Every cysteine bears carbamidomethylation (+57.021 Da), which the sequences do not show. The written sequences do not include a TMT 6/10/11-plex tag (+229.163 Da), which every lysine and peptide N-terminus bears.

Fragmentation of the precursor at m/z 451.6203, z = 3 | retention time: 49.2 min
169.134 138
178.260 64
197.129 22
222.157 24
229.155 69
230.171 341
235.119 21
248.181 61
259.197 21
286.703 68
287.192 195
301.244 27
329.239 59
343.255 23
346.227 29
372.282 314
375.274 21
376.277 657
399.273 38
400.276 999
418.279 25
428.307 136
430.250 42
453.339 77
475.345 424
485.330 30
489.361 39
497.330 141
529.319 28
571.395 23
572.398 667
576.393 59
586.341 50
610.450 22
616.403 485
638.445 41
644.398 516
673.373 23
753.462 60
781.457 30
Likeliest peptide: GIPFHPVK
Reliability: 0.99
Also possible: none
Modified residues: only the fixed ones
Precursor mass error: +0.7 ppm
Cleavages seen: 7 of 7
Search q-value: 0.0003
From protein: tRNA (uracil-5-)-methyltransferase homolog A (Trmt2a, G3HEQ2)
Residues: 561-568
Peak labels: 376.277 y1 +K | 475.345 y2 +V | 572.398 y3 +P | 286.703 y3^2 | 287.192 b1 +G | 400.276 b2 +I | 497.330 b3 +P | 644.398 b4 +F | 781.457 b5 +H | 259.197 a1 | 372.282 a2 | 616.403 a4 | 753.462 a5 | 169.134 internal PV-CO | 197.129 internal PV | 235.119 internal HP | 230.171 whole tag

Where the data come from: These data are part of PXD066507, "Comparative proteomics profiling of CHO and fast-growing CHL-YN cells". The analysed material came from Cricetulus griseus. Peptides were generated by digestion with trypsin. These are HCD spectra acquired on Orbitrap Fusion Lumos.